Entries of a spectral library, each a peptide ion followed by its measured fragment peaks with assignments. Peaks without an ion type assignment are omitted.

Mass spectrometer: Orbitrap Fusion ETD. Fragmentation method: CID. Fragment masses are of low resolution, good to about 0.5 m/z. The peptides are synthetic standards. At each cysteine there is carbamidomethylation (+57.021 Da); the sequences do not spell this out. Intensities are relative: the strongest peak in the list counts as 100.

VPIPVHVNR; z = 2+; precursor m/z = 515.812
<peaks>
169.17:5 a2
197.07:12 b2
263.15:2 y4++
282.19:2 a3
310.10:14 b3
361.27:29 y6++
388.14:3 y3
417.78:24 y7++
466.33:28 y8++
506.55:26 precursor-H2O++
525.21:6 y4
615.33:6 a6
624.33:2 y5
704.29:3 y6-NH3
705.29:1 y6-NH3 13C
721.35:100 y6
722.34:25 y6 13C
742.32:2 b7
817.33:8 y7-NH3
818.35:4 y7-NH3 13C
834.43:12 y7
835.40:4 y7 13C
</peaks>
Conf.: 0.99